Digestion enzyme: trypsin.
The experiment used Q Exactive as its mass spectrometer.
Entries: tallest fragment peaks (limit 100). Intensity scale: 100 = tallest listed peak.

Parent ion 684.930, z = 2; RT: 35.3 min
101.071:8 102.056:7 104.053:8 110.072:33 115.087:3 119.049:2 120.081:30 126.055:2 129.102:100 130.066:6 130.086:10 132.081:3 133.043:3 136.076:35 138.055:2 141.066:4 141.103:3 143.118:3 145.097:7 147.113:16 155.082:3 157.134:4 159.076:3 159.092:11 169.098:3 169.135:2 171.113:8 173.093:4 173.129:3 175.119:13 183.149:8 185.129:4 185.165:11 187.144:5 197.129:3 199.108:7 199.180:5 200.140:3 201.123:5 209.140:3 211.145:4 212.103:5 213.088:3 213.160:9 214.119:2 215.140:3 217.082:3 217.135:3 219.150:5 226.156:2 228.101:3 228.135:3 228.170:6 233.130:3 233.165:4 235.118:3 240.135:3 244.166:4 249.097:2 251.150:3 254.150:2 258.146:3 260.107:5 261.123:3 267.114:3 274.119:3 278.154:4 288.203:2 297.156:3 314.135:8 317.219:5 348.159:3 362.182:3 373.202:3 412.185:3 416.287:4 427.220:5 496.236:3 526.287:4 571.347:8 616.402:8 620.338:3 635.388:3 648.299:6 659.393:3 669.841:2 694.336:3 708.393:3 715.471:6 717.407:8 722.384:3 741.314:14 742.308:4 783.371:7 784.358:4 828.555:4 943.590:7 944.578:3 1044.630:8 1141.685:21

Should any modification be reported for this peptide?
No, nothing to report.

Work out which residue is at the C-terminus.
Lysine, written K.

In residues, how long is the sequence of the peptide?
13 amino acid residues.

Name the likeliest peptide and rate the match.
VKPTDLVSLVGLK
Conf.: 0.99
Not ruled out: n/a

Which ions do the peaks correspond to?
129.102 y1-H2O; 130.086 y1-NH3; 147.113 y1; 211.145 b2-NH3; 228.170 b2; 317.219 y3; 416.287 y4; 571.347 y11^2+; 616.402 y6; 635.388 y12^2+; 715.471 y7; 828.555 y8; 943.590 y9; 1044.630 y10; 1141.685 y11

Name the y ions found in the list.
y1, y3, y4, y6, y7, y8, y9, y10, y11 and y12.